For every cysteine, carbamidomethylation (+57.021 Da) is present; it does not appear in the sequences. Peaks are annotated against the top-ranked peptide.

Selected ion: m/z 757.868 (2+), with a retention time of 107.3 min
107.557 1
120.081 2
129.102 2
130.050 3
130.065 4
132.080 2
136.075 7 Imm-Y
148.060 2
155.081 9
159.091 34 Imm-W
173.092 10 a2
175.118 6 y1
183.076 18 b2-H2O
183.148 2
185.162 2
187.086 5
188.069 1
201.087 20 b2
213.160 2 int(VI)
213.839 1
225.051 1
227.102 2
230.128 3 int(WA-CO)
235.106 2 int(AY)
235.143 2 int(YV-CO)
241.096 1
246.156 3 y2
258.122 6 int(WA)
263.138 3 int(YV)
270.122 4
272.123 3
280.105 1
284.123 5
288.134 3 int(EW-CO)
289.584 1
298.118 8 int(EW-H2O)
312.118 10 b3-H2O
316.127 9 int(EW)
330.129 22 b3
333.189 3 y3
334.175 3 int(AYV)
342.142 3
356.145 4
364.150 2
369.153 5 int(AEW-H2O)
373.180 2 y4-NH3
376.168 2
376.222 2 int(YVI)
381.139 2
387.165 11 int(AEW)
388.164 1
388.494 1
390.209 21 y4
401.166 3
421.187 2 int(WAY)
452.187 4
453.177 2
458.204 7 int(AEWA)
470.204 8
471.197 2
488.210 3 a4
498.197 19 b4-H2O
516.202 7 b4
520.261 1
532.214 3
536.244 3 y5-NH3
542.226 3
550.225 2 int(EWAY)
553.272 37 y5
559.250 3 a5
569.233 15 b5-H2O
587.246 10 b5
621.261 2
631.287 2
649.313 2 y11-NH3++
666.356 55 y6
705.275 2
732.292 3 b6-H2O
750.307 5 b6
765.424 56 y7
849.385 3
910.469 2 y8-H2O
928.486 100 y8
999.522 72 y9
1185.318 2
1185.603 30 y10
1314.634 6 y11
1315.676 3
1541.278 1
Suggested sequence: EAEWAYVIYGSAR 99%
PTMs: none; Calculated monoisotopic mass: 1513.7201 Da; Bond coverage: 11 of 12; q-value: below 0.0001; Source protein: Oxalate decarboxylase (BATR1942_14555, A0ABN3ZFJ5); Taxon: Bacillus atrophaeus; Precursor neutral mass: 1513.721 Da; Stretches of unproven order: E1-A2

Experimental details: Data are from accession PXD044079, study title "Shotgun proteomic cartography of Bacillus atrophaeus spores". The sample originates from Bacillus atrophaeus ATCC 9372. Sample conditions: strain: ATCC 9372; material: spores; extract: SDS-PAGE single band, trypsin digest. The digest was prepared with trypsin. The instrument used was Q Exactive HF.